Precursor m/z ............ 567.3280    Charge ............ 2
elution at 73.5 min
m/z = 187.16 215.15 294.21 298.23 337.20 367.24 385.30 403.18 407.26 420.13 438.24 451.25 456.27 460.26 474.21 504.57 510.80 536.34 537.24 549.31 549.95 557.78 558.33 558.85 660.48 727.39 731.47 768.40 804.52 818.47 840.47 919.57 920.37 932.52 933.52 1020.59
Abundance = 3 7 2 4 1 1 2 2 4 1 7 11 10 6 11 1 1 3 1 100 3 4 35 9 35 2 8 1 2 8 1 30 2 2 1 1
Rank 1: LTTSAPGVLFK
Reliability: near certain
Modified residues: none
Precursor error: -6.8 ppm
Intensity explained: 55%
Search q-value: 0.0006
Observed mass: 1132.641 Da
Order not fixed by the main ion series: L1-T2, P6-V8, F10-K11
Peak assignments: 294.21 y2; 407.26 y3; 660.48 y6; 731.47 y7; 818.47 y8; 919.57 y9; 460.26 y9^2; 215.15 b2; 403.18 b4; 474.21 b5; 727.39 b8; 840.47 b9; 451.25 y9-H2O^2; 298.23 b3-H2O; 456.27 b5-H2O; 187.16 a2; 558.33 precursor-H2O^2

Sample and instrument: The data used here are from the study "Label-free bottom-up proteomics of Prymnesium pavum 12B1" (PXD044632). Derived from Prymnesium parvum. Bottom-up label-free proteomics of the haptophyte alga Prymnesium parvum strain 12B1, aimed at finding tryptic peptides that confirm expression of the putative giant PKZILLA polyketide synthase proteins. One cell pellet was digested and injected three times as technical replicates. Recorded for this sample: strain: 12B1; material: lyophilized cell pellet; extract: tryptic peptides (urea/SDS lysate). Digestion of the proteins employed trypsin. Fragment spectra were generated by CID and measured on Orbitrap Fusion. Expect fragment mass errors of up to 0.5 m/z.